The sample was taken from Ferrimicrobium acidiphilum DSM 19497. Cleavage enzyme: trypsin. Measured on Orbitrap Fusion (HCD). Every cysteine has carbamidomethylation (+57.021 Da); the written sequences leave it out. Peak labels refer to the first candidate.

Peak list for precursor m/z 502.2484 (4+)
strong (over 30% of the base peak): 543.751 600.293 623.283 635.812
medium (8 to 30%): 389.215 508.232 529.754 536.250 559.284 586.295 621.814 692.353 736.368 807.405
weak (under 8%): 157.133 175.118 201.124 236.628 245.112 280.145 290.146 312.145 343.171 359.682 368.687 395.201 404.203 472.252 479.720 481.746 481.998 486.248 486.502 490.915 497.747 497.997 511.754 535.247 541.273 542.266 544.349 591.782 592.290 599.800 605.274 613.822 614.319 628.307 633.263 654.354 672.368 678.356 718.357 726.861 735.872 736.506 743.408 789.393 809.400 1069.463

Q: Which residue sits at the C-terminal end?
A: It is arginine (R).

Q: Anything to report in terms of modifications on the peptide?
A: Yes, the following: oxidation on M15.

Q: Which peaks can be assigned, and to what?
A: 175.118: y1 +R, 290.146: y2 +D, 389.215: y3 +V, 536.250: y4 +M[Oxidation], 623.283: y5 +S, 312.145: y5²⁺, 736.368: y6 +L, 368.687: y6²⁺, 807.405: y7 +A, 404.203: y7²⁺, 343.171: b3 +RAD, 479.720: b8²⁺, 508.232: b9²⁺ +G, 543.751: b10²⁺ +A, 600.293: b11²⁺ +I, 635.812: b12²⁺ +A, 692.353: b13²⁺ +L, 735.872: b14²⁺ +S, 490.915: b14³⁺, 472.252: y4-CH4SO, 559.284: y5-CH4SO, 605.274: y5-H2O, 280.145: y5-CH4SO²⁺, 672.368: y6-CH4SO, 718.357: y6-H2O, 359.682: y6-H2O²⁺, 743.408: y7-CH4SO, 789.393: y7-H2O, 395.201: y7-H2O²⁺, 1069.463: b10-NH3, 591.782: b11-NH3²⁺, 726.861: b14-H2O²⁺, 486.248: parent-CH4SO⁴⁺, 497.747: parent-H2O⁴⁺, 497.997: parent-NH3⁴⁺, 201.124: int LS, 486.502: parent-CH4SO⁴⁺ iso1

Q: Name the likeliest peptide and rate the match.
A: RADRENSEGAIALSM[Oxidation]VDR
How sure: firm, 99%
Other possibilities: none

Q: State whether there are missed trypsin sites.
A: The enzyme failed to cut after R1 and R4, giving a count of 2.